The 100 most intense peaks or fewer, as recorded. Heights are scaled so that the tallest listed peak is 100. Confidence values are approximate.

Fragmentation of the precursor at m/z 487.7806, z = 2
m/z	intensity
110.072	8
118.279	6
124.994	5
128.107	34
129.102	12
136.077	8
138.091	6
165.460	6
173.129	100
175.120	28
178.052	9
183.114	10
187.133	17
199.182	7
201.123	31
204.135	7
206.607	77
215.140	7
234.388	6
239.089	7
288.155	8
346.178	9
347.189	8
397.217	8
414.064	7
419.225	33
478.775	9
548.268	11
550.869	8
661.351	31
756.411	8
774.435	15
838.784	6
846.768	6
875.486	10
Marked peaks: 204.14 -> y2; 419.23 -> y4; 548.27 -> y5; 661.35 -> y6; 774.44 -> y7; 875.49 -> y8; 201.12 -> b2; 129.10 -> y1-H2O; 183.11 -> b2-H2O; 173.13 -> a2; 478.78 -> precursor-H2O²⁺; 215.14 -> internal-TL
Peptide call: VTLLESQGK
How sure: 0.99
Other possibilities: n/a
Modified residues: none; Elemental formula: C42H75N11O15; Error: +2.3 ppm; Intensity explained: 49%; Backbone bonds with an ion: 6 of 8; Organism: Pyrococcus furiosus; Order not fixed by the main ion series: S6-Q7, G8-K9

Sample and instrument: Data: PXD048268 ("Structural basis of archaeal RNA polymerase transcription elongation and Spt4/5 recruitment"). organism=Pyrococcus furiosus. Digest: trypsin. The instrument was Q Exactive HF.